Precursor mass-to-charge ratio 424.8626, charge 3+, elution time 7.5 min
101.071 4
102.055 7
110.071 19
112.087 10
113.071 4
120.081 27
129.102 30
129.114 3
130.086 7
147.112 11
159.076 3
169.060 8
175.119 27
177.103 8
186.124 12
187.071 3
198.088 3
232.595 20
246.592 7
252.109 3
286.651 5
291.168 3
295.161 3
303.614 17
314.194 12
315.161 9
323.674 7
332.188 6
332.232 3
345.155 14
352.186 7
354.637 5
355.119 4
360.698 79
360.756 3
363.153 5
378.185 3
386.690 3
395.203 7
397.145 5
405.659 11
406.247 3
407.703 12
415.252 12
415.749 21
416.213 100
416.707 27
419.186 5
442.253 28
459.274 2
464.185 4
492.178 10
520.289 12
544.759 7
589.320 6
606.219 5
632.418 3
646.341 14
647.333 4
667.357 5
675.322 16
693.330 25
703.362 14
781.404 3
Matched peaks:
imm H 110.071
imm F 120.081
y1-H2O 129.102
y1-NH3 130.086
y1 147.112
b3-H2O 2+ 169.060
b4 2+ 246.592
b2 252.109
b5 2+ 303.614
y3 332.232
b3 355.119
b7-NH3 2+ 397.145
b7 2+ 405.659
parent-NH3 3+ 419.186
a4 464.185
b4 492.178
y5 520.289
b5 606.219
y6 667.357
y7 781.404
Top hit: HNCHNFGMGKK (very strong, 99%)
Elemental formula: C53H81N19O14S2; Theoretical neutral mass: 1271.5652 Da; Error: +0.6 ppm; Share of listed intensity explained: 26%; Source protein: Carboxyl transferase (Amuc_0201, B2UM96); Protein's organism: Akkermansia muciniphila; Order taken from the database: H1-N2, G9-K10

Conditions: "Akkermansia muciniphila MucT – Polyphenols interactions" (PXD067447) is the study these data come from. In terms of species, the sample is from Akkermansia muciniphila ATCC BAA-835. Sample details: strain: MucT (ATCC BAA-835); material: cells; medium: basal medium; treatment: vehicle control; time: 12 h. The protease used was trypsin. The spectra come from Orbitrap Exploris 480, and fragmentation was by HCD.